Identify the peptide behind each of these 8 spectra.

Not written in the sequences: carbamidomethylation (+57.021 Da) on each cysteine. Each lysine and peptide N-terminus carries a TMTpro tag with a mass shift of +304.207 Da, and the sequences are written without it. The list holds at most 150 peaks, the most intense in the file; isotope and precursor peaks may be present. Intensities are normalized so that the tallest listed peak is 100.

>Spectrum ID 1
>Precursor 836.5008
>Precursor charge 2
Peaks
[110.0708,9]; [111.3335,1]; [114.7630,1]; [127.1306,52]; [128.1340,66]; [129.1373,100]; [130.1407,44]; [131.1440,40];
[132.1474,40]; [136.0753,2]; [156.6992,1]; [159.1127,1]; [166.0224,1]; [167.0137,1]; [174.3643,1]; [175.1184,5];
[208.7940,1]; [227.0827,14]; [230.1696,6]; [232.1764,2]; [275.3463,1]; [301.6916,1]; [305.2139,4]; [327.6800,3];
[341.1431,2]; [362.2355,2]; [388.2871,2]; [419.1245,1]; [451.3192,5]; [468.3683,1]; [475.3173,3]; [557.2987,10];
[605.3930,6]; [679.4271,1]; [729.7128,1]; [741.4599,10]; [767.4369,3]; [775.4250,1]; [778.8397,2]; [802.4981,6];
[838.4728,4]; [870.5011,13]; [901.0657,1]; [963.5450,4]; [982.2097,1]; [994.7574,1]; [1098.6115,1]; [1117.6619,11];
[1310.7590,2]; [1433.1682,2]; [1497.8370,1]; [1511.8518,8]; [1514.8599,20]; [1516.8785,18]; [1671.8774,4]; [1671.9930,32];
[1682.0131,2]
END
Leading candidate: GIVLDEPSVVAIR (almost certain)
Precursor neutral mass: 1670.987 Da
Ions assigned:
127.1306	reporter
128.1340	reporter
129.1373	reporter
130.1407	reporter
131.1440	reporter
132.1474	reporter
175.1184	y1
305.2139	intact tag
362.2355	b1
475.3173	b2
741.4599	y7
802.4981	b5
870.5011	y8
1098.6115	y10
1310.7590	y12
1671.9930	p

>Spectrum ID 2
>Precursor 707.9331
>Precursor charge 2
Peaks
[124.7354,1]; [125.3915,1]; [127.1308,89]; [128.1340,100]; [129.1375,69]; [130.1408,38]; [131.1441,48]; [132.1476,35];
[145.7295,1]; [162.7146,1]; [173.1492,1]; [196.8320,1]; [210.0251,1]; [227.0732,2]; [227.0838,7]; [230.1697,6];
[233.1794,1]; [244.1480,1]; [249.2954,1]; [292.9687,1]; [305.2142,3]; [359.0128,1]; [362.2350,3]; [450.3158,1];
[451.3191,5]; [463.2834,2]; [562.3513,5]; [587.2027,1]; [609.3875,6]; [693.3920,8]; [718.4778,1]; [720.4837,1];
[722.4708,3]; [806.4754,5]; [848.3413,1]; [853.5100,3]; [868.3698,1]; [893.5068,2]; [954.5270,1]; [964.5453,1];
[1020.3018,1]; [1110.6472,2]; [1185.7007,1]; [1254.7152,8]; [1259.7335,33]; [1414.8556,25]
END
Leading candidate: GTVMISAK (almost certain)
Precursor neutral mass: 1413.852 Da
Ions assigned:
127.1308	reporter
128.1340	reporter
129.1375	reporter
130.1408	reporter
131.1441	reporter
132.1476	reporter
305.2142	intact tag
362.2350	b1
451.3191	y1
463.2834	b2
562.3513	b3
609.3875	y3
693.3920	b4
722.4708	y4
806.4754	b5
853.5100	y5
893.5068	b6
964.5453	b7
1414.8556	p

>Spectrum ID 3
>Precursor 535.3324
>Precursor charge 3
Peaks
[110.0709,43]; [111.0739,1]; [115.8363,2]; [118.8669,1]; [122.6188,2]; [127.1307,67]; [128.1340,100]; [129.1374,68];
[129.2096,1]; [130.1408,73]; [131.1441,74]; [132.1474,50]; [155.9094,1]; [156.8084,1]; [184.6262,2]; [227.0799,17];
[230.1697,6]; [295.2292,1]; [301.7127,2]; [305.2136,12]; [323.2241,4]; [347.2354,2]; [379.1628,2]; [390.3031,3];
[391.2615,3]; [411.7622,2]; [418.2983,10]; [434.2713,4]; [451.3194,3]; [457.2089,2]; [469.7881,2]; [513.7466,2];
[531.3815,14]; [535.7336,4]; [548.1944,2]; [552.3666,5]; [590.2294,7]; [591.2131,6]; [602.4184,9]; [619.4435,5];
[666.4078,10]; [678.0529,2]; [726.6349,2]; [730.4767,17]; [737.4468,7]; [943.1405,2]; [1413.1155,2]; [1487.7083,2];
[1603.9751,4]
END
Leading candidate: LIAQHANTK (almost certain)
Precursor neutral mass: 1602.975 Da
Ions assigned:
110.0709	imm(H)
111.0739	imm(H) M+1
127.1307	reporter
128.1340	reporter
129.1374	reporter
130.1408	reporter
131.1441	reporter
132.1474	reporter
305.2136	intact tag
390.3031	a1
418.2983	b1
434.2713	b5(2+)
451.3194	y1
469.7881	b6(2+)
531.3815	b2
552.3666	y2
602.4184	b3
666.4078	y3
730.4767	b4
737.4468	y4
1603.9751	p

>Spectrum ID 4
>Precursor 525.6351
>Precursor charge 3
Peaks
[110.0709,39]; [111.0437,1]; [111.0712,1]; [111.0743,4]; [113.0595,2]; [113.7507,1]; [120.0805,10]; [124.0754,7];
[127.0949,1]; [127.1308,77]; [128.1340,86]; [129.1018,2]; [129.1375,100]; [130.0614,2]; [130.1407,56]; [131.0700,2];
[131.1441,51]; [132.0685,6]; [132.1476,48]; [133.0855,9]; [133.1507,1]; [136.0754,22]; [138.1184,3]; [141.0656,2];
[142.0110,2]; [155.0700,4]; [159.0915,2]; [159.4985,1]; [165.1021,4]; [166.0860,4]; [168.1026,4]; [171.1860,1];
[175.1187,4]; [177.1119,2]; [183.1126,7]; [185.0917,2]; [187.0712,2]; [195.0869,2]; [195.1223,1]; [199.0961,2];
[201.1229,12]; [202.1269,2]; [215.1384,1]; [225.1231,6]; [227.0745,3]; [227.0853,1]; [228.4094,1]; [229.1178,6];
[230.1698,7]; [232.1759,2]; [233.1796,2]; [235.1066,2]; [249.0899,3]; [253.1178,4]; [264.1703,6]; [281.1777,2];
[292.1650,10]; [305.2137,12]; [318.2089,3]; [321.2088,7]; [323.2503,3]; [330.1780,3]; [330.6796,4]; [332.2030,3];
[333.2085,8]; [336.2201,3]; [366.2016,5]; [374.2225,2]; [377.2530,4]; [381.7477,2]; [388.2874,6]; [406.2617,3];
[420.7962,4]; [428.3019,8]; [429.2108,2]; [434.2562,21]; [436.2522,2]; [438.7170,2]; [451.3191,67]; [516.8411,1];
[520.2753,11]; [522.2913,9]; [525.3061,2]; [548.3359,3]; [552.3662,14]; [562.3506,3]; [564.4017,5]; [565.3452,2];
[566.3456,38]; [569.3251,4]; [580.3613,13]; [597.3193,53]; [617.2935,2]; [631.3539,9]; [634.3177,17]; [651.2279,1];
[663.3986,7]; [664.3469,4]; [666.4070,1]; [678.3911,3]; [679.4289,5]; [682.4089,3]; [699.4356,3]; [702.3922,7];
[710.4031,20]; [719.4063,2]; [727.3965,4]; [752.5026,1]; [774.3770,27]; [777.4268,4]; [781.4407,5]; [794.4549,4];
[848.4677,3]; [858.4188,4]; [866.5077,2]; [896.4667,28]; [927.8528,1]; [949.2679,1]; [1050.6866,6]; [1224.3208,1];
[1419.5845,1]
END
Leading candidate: EYLADLDK (almost certain)
Precursor neutral mass: 1573.883 Da
Ions assigned:
127.1308	reporter
128.1340	reporter
129.1375	reporter
130.1407	reporter
131.1441	reporter
132.1476	reporter
133.1507	reporter
136.0754	imm(Y)
187.0712	internal AD
201.1229	internal DL-28
202.1269	internal DL-28 M+1
229.1178	internal DL
305.2137	intact tag
406.2617	a1
434.2562	b1
451.3191	y1
548.3359	y2-18
566.3456	y2
569.3251	a2
597.3193	b2
679.4289	y3
682.4089	a3
710.4031	b3
777.4268	y4-17
781.4407	b4
794.4549	y4
848.4677	y5-17
896.4667	b5

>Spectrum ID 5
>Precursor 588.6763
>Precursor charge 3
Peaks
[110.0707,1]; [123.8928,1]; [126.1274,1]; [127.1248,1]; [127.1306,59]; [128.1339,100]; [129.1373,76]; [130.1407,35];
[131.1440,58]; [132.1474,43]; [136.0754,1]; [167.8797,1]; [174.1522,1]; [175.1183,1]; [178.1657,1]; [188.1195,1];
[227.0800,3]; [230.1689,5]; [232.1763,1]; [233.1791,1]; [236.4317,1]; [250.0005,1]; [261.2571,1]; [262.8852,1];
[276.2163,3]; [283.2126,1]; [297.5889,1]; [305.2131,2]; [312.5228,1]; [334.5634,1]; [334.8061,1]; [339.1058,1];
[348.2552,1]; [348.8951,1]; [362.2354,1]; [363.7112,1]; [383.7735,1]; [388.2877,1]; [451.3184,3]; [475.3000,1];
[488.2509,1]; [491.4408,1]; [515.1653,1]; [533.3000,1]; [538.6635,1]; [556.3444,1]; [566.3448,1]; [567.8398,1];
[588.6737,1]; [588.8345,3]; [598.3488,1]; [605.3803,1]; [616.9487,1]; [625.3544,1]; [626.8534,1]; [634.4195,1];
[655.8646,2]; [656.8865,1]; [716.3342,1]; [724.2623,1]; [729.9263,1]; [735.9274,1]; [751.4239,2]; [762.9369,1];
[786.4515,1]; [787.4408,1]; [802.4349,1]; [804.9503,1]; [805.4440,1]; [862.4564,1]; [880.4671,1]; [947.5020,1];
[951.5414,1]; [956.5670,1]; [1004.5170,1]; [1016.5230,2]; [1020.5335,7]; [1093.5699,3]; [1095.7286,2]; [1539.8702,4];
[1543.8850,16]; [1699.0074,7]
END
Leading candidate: M[Oxidation]KEGQDK (highly likely)
Precursor neutral mass: 1763.007 Da
Ions assigned:
126.1274	reporter
127.1248	reporter
127.1306	reporter
128.1339	reporter
129.1373	reporter
130.1407	reporter
131.1440	reporter
132.1474	reporter
305.2131	intact tag
451.3184	y1
566.3448	y2
588.6737	p(3+)
656.8865	y6(2+)
751.4239	y4
862.4564	y5-18
880.4671	y5

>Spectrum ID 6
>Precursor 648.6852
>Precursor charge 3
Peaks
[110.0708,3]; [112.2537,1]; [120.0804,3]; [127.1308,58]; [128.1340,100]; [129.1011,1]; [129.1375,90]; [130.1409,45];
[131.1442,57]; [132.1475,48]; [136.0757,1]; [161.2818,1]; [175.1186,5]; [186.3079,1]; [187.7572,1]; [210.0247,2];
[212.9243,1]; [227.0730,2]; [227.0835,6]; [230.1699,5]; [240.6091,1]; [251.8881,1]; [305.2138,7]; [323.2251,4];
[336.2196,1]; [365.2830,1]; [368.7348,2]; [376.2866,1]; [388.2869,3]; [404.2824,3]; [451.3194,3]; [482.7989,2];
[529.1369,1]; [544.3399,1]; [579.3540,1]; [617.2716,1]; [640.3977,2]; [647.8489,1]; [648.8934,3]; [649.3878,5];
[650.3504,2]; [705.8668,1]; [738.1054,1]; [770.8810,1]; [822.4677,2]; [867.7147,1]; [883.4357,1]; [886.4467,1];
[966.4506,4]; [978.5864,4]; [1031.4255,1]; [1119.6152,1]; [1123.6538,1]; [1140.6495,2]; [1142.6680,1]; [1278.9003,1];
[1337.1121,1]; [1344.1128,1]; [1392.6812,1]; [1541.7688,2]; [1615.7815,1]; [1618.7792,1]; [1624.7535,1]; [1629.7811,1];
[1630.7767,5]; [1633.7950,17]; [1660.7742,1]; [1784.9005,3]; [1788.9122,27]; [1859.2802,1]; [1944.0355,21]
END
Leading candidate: VMDSNDIEKER (highly likely)
Precursor neutral mass: 1943.034 Da
Ions assigned:
127.1308	reporter
128.1340	reporter
129.1375	reporter
130.1409	reporter
131.1442	reporter
132.1475	reporter
175.1186	y1
305.2138	intact tag
368.7348	y3(2+)
376.2866	a1
404.2824	b1
650.3504	b3
770.8810	y10(2+)
966.4506	b6
978.5864	y5
1392.6812	y9-17
1944.0355	p

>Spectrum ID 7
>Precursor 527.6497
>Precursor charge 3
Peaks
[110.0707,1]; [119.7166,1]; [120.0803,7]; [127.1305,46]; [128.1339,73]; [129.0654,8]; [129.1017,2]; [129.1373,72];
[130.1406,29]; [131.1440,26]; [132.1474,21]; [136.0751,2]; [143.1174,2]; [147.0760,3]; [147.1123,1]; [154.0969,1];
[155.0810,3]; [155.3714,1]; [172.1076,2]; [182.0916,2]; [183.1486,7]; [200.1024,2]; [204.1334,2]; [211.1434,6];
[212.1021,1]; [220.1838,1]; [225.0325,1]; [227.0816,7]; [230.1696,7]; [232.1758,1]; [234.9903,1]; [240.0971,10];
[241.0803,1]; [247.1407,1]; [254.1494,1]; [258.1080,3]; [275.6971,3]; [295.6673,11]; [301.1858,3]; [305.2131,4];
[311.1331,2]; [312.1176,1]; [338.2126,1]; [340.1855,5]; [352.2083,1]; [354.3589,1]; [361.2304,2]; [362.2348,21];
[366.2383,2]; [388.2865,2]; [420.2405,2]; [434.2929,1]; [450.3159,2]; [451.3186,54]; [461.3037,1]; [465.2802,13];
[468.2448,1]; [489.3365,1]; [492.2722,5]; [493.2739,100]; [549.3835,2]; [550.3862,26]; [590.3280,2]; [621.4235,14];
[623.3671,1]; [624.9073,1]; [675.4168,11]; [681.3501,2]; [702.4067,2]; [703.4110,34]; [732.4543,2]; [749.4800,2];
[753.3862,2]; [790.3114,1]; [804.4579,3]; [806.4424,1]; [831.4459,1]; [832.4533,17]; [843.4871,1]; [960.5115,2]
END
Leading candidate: GMPLEQAVK (almost certain)
Precursor neutral mass: 1579.927 Da
Ions assigned:
127.1305	reporter
128.1339	reporter
129.1373	reporter
130.1406	reporter
131.1440	reporter
132.1474	reporter
172.1076	internal QA-28
183.1486	internal PL-28
200.1024	internal QA
211.1434	internal PL
240.0971	internal EQ-18
258.1080	internal EQ
275.6971	y2(2+)
305.2131	intact tag
340.1855	internal PLE
362.2348	b1
434.2929	y1-17
451.3186	y1
465.2802	a2
468.2448	internal PLEQ
493.2739	b2
550.3862	y2
590.3280	b3
621.4235	y3
675.4168	a4
703.4110	b4
732.4543	y4-17
749.4800	y4
804.4579	a5
832.4533	b5
960.5115	b6

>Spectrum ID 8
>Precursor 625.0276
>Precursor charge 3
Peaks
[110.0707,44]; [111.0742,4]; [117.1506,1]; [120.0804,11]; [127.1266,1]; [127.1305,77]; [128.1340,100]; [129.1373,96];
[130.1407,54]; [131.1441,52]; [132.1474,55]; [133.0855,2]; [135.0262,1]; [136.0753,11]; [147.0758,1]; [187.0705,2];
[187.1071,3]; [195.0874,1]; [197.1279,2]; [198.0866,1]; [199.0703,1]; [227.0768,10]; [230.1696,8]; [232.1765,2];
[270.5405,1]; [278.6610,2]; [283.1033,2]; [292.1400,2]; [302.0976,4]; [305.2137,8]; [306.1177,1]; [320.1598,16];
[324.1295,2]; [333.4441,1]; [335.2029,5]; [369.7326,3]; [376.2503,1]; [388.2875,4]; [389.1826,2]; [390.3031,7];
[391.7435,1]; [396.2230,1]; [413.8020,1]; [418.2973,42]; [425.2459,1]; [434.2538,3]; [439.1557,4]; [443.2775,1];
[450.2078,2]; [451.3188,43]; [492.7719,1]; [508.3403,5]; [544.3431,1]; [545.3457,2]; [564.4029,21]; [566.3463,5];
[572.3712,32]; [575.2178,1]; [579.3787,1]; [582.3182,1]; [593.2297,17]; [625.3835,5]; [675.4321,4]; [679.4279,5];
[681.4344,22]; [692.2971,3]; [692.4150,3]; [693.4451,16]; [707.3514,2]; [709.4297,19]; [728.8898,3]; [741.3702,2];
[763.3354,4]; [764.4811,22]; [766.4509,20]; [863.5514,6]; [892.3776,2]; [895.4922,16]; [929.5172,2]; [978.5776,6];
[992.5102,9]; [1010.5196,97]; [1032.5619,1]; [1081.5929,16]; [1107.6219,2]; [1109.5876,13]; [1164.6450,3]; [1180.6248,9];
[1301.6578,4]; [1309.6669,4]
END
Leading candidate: IPGHGEDVAELK (almost certain)
Precursor neutral mass: 1872.061 Da
Ions assigned:
110.0707	imm(H)
111.0742	imm(H) M+1
127.1266	reporter
127.1305	reporter
128.1340	reporter
129.1373	reporter
130.1407	reporter
131.1441	reporter
132.1474	reporter
187.0705	internal GE
195.0874	internal GH
292.1400	internal PGH
302.0976	internal GED
305.2137	intact tag
306.1177	internal HGE-18
324.1295	internal HGE
390.3031	a1
418.2973	b1
439.1557	internal HGED
451.3188	y1
564.4029	y2
572.3712	b3
593.2297	internal PGHGED
675.4321	y3-18
681.4344	a4
693.4451	y3
709.4297	b4
764.4811	y4
766.4509	b5
863.5514	y5
895.4922	b6
978.5776	y6
992.5102	b7-18
1010.5196	b7
1081.5929	a8
1107.6219	y7
1109.5876	b8
1164.6450	y8
1180.6248	b9
1309.6669	b10

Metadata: The digestion used trypsin. The instrument used was Orbitrap Exploris 480. The peak lists were processed by MaxQuant, which moves fragments of known charge to their 1+ m/z.